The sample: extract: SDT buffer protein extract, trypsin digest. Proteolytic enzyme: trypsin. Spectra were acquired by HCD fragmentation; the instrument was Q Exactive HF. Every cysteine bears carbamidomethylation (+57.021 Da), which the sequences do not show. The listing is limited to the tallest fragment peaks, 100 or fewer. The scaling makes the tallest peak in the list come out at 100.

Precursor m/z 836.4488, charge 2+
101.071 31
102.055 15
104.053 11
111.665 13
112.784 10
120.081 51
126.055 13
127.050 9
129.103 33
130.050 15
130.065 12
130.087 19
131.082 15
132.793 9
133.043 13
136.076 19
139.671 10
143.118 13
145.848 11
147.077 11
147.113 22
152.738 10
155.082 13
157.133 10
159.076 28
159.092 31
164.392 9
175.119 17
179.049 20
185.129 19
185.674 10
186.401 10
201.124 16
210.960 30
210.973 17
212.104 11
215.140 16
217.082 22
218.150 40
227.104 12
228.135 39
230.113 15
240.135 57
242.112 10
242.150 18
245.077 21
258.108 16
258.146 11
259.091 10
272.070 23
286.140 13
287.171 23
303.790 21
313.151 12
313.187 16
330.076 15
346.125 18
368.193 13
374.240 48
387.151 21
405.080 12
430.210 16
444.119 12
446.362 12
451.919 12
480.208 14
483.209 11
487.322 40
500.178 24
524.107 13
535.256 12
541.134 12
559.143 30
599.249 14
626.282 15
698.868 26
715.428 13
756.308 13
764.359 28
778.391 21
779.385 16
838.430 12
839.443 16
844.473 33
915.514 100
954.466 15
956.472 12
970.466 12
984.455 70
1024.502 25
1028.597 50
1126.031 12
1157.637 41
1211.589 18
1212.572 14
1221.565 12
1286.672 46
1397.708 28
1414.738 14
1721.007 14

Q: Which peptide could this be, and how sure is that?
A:
- GTVQEEIAEEVIGVAK, probability 0.99

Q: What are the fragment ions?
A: y9 = 915.514, b3-H2O = 240.135, y10 = 1028.597, y4 = 374.240, y12 = 1286.672, y11 = 1157.637, y5 = 487.322, y2 = 218.150, internal-GVA = 228.135, y1-H2O = 129.103, y8 = 844.473, immonium Q = 101.071, b2 = 159.076, y13-NH3 = 1397.708, y13-H2O++ = 698.868, y1 = 147.113, internal-QEE = 387.151, y1-NH3 = 130.087, y2-NH3 = 201.124, a2 = 131.082, b6-H2O = 626.282, immonium E = 102.055, y13 = 1414.738, y7 = 715.428, b4-H2O = 368.193, b3 = 258.146

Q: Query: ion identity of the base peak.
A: Peak at m/z 915.514, assigned y9: the last 9 residues (AEEVIGVAK), charge 1+.